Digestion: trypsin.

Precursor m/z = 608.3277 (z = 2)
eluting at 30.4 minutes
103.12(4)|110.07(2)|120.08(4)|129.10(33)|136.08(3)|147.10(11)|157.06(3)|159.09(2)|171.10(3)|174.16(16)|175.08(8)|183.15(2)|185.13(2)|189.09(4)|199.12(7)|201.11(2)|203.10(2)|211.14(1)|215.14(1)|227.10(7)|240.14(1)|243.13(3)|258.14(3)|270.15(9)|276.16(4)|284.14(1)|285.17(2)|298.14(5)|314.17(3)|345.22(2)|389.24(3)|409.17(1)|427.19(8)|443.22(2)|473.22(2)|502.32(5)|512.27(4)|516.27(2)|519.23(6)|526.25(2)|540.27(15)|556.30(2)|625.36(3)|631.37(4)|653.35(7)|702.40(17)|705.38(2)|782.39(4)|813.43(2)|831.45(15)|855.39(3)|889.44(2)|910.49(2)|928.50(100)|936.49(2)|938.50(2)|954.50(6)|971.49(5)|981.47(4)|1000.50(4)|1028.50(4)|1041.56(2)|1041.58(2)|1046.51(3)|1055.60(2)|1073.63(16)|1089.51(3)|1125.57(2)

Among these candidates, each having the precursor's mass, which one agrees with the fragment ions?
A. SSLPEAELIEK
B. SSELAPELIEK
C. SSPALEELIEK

Answer: A

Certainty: almost certain
Explained peaks: b2-H2O at 157.06; int. LP-CO at 183.15; int. LP at 211.14; int. EL-CO at 215.14; int. PE at 227.10; int. EL at 243.13; y2-H2O at 258.14; b3-H2O at 270.15; y2 at 276.16; int. PEA at 298.14; int. AEL at 314.17; y3 at 389.24; int. EAEL at 443.22; y4 at 502.32; int. PEAEL at 540.27; y10-NH3++ at 556.30; y5 at 631.37; int. PEAELI at 653.35; y6 at 702.40; y7-H2O at 813.43; y7 at 831.45; y8-H2O at 910.49; y8 at 928.50; y9 at 1041.58